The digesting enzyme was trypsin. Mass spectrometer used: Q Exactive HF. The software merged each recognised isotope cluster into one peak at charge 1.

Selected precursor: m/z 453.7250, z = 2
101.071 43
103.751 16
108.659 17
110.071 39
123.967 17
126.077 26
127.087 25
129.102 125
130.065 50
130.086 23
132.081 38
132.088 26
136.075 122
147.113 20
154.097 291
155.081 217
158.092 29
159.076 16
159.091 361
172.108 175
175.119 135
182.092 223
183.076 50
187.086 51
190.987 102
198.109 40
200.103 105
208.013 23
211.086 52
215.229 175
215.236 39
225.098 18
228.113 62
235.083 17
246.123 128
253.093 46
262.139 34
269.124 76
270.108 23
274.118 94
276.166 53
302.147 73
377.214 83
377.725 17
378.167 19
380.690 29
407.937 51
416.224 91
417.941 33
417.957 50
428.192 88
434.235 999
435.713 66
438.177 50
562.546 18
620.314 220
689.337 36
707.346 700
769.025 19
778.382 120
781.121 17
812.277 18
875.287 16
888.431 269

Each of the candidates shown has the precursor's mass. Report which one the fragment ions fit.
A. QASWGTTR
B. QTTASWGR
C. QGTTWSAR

A
b and y ions with a match: 8 for A, 2 for B and 3 for C.

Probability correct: 0.99
Explained peaks: 101.071 [a_1], 158.092 [y_1-NH3], 159.076 [int. AS], 159.091 [imm W], 172.108 [a_2], 175.119 [y_1], 182.092 [b_2-H2O], 183.076 [b_2-NH3], 200.103 [b_2], 246.123 [int. SW-CO], 269.124 [b_3-H2O], 270.108 [b_3-NH3], 274.118 [int. SW], 276.166 [y_2], 302.147 [y_5-NH3 2+], 377.214 [y_3], 380.690 [y_7-H2O 2+], 416.224 [y_4-H2O], 434.235 [y_4], 620.314 [y_5], 689.337 [y_6-H2O], 707.346 [y_6], 778.382 [y_7]